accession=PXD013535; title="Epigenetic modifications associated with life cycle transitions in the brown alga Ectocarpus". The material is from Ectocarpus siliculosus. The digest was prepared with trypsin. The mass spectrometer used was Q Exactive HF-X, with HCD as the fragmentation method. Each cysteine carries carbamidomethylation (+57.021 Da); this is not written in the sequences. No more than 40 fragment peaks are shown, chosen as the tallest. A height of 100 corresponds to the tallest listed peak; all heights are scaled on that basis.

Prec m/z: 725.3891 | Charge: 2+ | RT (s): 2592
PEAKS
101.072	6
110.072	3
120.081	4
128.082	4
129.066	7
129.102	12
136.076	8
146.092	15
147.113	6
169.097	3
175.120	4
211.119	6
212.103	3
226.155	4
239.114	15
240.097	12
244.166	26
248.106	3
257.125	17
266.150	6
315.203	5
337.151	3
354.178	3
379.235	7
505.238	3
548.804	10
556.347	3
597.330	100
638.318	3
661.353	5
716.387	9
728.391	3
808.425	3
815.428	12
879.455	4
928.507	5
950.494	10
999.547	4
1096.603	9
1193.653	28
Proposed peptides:
1. QQPPAISGDVAAAPK 99%
Mods: none | Calculated mass: 1448.7623 Da | Share of listed intensity explained: 81% | Backbone bonds with an ion: 11 of 14 | Species: Ectocarpus siliculosus | Neutral mass: 1448.764 Da
Identified fragments: 147.113 = y1; 244.166 = y2; 315.203 = y3; 556.347 = y6; 728.391 = y8; 815.428 = y9; 928.507 = y10; 999.547 = y11; 1096.603 = y12; 548.804 = y12++; 1193.653 = y13; 597.330 = y13++; 661.353 = y14++; 257.125 = b2; 354.178 = b3; 129.102 = y1-H2O; 226.155 = y2-H2O; 239.114 = b2-H2O; 240.097 = b2-NH3; 337.151 = b3-NH3; 505.238 = b5-NH3; 101.072 = a1; 716.387 = parent-H2O++; 169.097 = int. PA; 266.150 = int. PPA; 379.235 = int. PPAI